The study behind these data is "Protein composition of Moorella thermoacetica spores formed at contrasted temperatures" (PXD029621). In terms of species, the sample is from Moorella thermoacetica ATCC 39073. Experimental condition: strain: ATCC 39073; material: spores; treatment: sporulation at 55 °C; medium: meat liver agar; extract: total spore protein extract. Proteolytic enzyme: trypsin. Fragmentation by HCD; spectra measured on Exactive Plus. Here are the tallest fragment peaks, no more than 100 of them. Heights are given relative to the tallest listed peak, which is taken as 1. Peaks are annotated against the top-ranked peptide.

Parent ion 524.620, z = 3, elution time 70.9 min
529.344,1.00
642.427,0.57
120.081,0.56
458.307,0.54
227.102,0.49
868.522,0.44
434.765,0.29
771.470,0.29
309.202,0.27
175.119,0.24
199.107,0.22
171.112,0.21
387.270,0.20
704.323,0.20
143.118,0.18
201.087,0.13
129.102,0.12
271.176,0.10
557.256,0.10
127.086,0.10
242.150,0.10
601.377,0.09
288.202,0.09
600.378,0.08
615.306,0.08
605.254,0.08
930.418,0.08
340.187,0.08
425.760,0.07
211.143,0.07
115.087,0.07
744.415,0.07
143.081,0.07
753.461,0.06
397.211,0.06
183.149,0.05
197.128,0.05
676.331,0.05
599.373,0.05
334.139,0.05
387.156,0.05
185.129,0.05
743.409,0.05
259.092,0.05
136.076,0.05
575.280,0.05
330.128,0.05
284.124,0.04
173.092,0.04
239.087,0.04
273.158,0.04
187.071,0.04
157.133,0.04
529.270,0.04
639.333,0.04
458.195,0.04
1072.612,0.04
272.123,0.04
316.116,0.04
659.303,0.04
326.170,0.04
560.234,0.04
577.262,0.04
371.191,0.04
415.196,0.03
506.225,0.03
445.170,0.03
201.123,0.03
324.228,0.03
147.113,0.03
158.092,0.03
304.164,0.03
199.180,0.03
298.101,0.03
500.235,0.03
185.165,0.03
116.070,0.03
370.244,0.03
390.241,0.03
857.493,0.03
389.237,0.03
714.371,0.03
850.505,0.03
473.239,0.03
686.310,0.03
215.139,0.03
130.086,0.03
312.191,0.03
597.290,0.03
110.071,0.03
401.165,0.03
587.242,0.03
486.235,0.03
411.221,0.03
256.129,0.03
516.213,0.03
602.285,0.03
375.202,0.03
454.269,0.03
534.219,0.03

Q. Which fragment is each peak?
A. 175.12 = y1; 288.20 = y2; 387.27 = y3; 458.31 = y4; 529.34 = y5; 642.43 = y6; 771.47 = y7; 868.52 = y8; 434.77 = y8²⁺; 1072.61 = y10; 171.11 = b2; 242.15 = b3; 371.19 = b4; 500.24 = b5; 557.26 = b6; 704.32 = b7; 930.42 = b9; 158.09 = y1-NH3; 271.18 = y2-NH3; 370.24 = y3-NH3; 753.46 = y7-H2O; 850.51 = y8-H2O; 425.76 = y8-H2O²⁺; 686.31 = b7-H2O; 143.12 = a2; 676.33 = a7; 115.09 = internal AA-CO; 143.08 = internal AA; 157.13 = internal IA-CO; 173.09 = internal AE-CO; 185.13 = internal IA; 187.07 = internal EG; 199.11 = internal PE-CO; 201.09 = internal AE; 227.10 = internal PE; 259.09 = internal EE; 272.12 = internal AAE; 330.13 = internal AEE; 334.14 = internal EGF; 340.19 = internal PEI; 401.17 = internal AAEE; 411.22 = internal PEIA; 120.08 = Imm-F

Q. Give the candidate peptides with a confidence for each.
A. VAAEEGFPEIAAVLR
P(correct): 0.99

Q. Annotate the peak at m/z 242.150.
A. m/z 242.150 is b3: the first 3 residues (VAA), charge 1+.

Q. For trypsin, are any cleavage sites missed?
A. No missed sites.